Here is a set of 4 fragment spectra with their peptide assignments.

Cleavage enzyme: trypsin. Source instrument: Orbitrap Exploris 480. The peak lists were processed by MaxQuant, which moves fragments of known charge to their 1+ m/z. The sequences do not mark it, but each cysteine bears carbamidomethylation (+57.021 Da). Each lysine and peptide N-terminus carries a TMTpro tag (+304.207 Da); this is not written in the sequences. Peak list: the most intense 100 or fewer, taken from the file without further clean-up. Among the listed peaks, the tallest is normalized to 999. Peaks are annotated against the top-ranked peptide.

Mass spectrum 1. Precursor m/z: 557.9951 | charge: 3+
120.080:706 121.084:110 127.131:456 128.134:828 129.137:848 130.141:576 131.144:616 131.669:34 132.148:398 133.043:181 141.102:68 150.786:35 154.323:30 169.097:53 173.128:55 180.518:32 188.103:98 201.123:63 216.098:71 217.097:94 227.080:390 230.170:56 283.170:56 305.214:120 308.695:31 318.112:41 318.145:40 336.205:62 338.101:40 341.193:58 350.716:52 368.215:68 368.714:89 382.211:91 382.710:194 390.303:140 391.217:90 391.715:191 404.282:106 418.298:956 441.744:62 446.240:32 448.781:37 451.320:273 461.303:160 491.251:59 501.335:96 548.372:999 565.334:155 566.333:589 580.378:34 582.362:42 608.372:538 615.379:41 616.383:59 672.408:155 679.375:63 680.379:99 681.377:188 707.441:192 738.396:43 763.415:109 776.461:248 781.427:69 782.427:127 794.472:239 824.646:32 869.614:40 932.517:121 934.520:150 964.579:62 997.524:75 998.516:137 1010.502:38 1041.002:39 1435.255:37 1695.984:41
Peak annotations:
y1 451.320
y2 548.372
b1 404.282
b2 461.303
b3 608.372
b4 707.441
b5 794.472
b7 964.579
b5-H2O 776.461
a3 580.378
imm F 120.080
imm C(cam) 133.043
cleaved tag 305.214
tag reporter 127.131
tag reporter 128.134
tag reporter 129.137
tag reporter 130.141
tag reporter 131.144
tag reporter 132.148
imm F+i 121.084
Sequence: VGFVSLGCPK (99%)

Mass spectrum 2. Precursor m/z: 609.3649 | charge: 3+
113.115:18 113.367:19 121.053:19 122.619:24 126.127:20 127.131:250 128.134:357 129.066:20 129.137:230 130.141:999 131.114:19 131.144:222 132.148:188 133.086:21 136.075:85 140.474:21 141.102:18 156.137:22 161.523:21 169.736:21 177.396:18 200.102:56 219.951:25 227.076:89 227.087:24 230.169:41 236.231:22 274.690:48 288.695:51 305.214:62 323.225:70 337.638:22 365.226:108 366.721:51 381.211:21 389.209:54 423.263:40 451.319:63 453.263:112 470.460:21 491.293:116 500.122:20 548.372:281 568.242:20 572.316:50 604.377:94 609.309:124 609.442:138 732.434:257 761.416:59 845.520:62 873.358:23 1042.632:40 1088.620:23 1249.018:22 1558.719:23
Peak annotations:
y1 451.319
y2 548.372
y2(2+) 274.690
b1 491.293
b2 604.377
b3 732.434
b4 845.520
AQ internal 200.102
imm Y 136.075
cleaved tag 305.214
tag reporter 126.127
tag reporter 127.131
tag reporter 128.134
tag reporter 129.137
tag reporter 130.141
tag reporter 131.144
tag reporter 132.148
Sequence: WLQIAQAYPK (99%)

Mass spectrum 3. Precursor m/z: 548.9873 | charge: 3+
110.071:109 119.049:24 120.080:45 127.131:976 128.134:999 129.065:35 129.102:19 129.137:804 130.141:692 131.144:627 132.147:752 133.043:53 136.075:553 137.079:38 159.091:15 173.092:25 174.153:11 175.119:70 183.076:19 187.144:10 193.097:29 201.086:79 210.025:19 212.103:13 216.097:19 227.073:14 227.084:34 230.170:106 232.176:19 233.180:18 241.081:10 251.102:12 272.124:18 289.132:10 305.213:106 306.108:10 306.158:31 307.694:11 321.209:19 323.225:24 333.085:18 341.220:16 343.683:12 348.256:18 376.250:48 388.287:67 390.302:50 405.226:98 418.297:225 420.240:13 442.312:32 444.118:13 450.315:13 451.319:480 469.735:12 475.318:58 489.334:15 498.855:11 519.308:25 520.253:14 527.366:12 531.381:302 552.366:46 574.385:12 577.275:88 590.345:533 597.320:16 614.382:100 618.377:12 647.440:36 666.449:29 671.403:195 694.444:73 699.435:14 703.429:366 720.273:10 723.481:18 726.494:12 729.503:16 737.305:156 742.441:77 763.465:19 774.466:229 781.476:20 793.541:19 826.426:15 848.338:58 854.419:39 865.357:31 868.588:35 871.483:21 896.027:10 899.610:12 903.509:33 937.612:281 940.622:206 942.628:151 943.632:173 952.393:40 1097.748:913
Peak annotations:
y1 451.319
y2 614.382
y2(2+) 307.694
y3 671.403
y4 742.441
y5 871.483
b1 376.250
b2 475.318
b3 590.345
b4 703.429
b5 774.466
b6 903.509
a1 348.256
AEA internal 272.124
imm Y 136.075
cleaved tag 305.213
tag reporter 127.131
tag reporter 128.134
tag reporter 129.137
tag reporter 130.141
tag reporter 131.144
tag reporter 132.147
imm Y+i 137.079
Sequence: AVDLAEAGYK (99%)

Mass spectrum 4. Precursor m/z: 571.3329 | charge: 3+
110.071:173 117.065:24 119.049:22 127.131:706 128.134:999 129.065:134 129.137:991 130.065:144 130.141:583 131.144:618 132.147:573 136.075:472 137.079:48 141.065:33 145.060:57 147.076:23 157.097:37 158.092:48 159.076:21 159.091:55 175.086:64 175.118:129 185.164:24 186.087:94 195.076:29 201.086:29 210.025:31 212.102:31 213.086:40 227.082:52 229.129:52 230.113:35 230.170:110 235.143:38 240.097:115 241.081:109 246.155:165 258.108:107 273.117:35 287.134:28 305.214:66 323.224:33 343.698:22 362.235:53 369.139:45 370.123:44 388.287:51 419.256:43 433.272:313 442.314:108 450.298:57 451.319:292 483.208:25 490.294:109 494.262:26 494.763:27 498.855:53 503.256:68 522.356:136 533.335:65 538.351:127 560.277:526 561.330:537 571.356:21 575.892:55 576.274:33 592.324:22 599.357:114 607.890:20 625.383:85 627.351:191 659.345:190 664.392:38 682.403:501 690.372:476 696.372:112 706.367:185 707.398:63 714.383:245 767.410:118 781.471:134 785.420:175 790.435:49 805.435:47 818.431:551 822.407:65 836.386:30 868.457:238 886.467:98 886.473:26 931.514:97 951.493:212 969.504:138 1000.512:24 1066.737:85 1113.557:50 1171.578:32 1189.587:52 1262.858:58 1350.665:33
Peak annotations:
y1 451.319
y2 538.351
y3 625.383
y4 682.403
y5 781.471
b1 362.235
b2 433.272
b3 561.330
b4 690.372
b5 818.431
b6 931.514
y4-H2O 664.392
a3 533.335
a5 790.435
cleaved tag 305.214
tag reporter 127.131
tag reporter 128.134
tag reporter 129.137
tag reporter 130.141
tag reporter 131.144
tag reporter 132.147
Sequence: GAQEQLVGSSK (99%)